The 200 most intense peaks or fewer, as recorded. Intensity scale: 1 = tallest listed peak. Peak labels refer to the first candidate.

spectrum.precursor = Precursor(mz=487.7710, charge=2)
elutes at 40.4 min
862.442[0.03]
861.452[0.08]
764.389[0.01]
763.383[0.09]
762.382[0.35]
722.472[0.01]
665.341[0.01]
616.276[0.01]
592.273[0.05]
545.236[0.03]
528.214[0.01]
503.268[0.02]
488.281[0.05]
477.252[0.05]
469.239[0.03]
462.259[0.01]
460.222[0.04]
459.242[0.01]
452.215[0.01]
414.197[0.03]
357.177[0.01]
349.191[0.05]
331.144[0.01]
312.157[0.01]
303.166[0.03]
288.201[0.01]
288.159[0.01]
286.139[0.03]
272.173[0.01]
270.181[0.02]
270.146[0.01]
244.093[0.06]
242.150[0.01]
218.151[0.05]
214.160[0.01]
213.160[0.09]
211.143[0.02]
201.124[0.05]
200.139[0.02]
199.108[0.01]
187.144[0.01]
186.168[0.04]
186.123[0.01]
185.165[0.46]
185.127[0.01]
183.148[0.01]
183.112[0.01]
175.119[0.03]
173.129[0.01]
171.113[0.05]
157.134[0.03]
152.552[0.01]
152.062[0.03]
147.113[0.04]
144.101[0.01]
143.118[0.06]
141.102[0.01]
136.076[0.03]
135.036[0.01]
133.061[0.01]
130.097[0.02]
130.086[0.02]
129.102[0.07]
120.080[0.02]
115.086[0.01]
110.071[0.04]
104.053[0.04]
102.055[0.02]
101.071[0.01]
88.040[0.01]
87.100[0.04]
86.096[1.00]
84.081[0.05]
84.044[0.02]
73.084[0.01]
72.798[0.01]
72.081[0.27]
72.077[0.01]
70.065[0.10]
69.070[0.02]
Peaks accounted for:
  147.113 y1
  218.151 y2
  349.191 y3
  477.252 y4
  592.273 y5
  762.382 y7
  861.452 y8
  213.160 b2
  270.181 b3
  129.102 y1-H2O
  130.086 y1-NH3
  200.139 y2-H2O
  201.124 y2-NH3
  459.242 y4-H2O
  460.222 y4-NH3
  185.165 a2
  143.118 int(GL-CO)
  171.113 int(GL)
  244.093 int(DQ)
  286.139 int(GLD)
  331.144 int(QMA)
  357.177 int(LDQ)
  414.197 int(GLDQ)
  72.081 immonium V
  84.044 immonium Q-NH3
  84.081 immonium K-NH3
  86.096 immonium L/I
  88.040 immonium D
  101.071 immonium Q
  104.053 immonium M
  73.084 immonium V iso1
  87.100 immonium L/I iso1
  186.168 a2 iso1
  763.383 y7 iso1
  764.389 y7 iso2
Candidate peptides:
- IVGLDQMAK | 99%
Mods: none; Elemental formula: C42H75N11O13S; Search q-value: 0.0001; Neutral mass: 973.527 Da; Order not fixed by the main ion series: none

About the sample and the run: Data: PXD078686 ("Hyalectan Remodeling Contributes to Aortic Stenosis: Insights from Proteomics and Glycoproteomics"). The material is from Homo sapiens. Digestion was done with trypsin. Acquired on Q Exactive HF with HCD.